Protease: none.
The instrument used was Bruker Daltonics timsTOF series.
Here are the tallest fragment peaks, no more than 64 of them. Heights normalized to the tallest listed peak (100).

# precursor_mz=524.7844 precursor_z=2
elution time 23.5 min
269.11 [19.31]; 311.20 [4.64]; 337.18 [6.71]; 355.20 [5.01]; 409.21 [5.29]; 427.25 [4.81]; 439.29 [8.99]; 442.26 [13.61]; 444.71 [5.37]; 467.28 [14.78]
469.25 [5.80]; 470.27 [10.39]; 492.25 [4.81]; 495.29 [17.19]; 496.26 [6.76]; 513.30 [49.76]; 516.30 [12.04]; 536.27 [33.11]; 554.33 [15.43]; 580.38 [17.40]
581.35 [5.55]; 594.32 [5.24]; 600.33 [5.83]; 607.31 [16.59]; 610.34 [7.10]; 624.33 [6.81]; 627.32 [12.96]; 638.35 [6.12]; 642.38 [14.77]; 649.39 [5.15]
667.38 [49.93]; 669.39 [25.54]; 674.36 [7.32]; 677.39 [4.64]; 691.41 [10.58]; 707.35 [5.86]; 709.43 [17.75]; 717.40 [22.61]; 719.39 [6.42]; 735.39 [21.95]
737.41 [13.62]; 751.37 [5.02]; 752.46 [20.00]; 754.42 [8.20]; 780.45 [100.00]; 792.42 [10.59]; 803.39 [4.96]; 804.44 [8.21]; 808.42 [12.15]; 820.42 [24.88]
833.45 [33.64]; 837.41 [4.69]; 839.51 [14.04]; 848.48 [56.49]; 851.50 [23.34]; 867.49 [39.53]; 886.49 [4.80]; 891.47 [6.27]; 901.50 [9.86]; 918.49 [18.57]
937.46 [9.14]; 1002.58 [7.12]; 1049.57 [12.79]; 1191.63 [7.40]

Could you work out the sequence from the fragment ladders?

Precursor at m/z 524.7844 and 2+, hence neutral mass 1047.554 Da.

y-ion ladder, read starting at the C-terminus, from H2O plus a proton (19.018):
y2 269.11: +250.09 = maybe C + F, or S + Y; order not shown
y ion 536.27: +267.16 = an unresolved gap
y ion 607.31: +71.04 = A
y ion 735.39: +128.08 = K
y ion 848.48: +113.09 = L/I
Remaining mass between the last y ion and MH+: 200.08 = maybe A + E, or C + P; order not shown

b ions in order from the N-terminus, measured from a proton (1.007):
b ion 442.26: +441.25 = an unresolved gap
b ion 513.30: +71.04 = A
b ion 667.38: +154.08 = maybe G + P; order not shown
b ion 780.45: +113.07 = L/I
b ion 867.49: +87.04 = S
Taking water and the last b ion from MH+ leaves 163.06 = Y

The steps fix [200.08]LKA[154.08]LSY, where a mass stands for residues that they leave open. Each L may be isoleucine.

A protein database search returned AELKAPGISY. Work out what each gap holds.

Gap 200.08 -> AE (200.080)
Gap 154.08 -> PG (154.074)
The whole peptide comes to 1047.560 Da, against 1047.554 measured.

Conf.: 99%
Peak identities: 269.11 is y2, 536.27 is y5, 607.31 is y6, 735.39 is y7, 848.48 is y8, 442.26 is b4, 513.30 is b5, 667.38 is b7, 780.45 is b8, 867.49 is b9, 717.40 is y7-H2O, 495.29 is b5-H2O, 496.26 is b5-NH3, 752.46 is a8, 355.20 is internal-PGIS